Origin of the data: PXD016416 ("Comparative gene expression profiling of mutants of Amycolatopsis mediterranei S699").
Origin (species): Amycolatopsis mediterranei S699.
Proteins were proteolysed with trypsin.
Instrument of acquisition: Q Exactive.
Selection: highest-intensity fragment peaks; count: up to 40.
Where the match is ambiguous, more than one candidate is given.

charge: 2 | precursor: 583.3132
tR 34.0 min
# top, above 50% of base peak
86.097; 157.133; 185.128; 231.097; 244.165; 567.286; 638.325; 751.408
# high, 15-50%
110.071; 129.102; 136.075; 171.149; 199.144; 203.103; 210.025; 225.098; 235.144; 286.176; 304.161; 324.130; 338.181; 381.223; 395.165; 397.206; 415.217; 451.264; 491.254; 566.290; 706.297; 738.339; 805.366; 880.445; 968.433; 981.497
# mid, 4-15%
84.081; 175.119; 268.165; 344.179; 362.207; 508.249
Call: LATELAGEHPK, 0.99
PTMs: none
Elemental formula: C51H84N14O17
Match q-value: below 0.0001
Protein match: Threonine synthase (RAM_34305, A0A9R0P324)
Order not shown by the fragments: L1-A2, G7-E8, P10-K11
Identified fragments: [(244.165, "y2"), (381.223, "y3"), (567.286, "y5"), (638.325, "y6"), (751.408, "y7"), (880.445, "y8"), (981.497, "y9"), (491.254, "y9++"), (185.128, "b2"), (286.176, "b3"), (415.217, "b4"), (129.102, "y1-H2O"), (268.165, "b3-H2O"), (397.206, "b4-H2O"), (157.133, "a2"), (203.103, "internal TE-CO"), (231.097, "internal TE"), (324.130, "internal GEH"), (344.179, "internal TEL"), (395.165, "internal AGEH"), (84.081, "immonium K-NH3"), (86.097, "immonium L/I"), (110.071, "immonium H")]
Likely also present: VVYVAESDER [z=2] - y1 175.119, b2 199.144, y2 304.161, b3 362.207, y6 706.297, y7 805.366, y8 968.433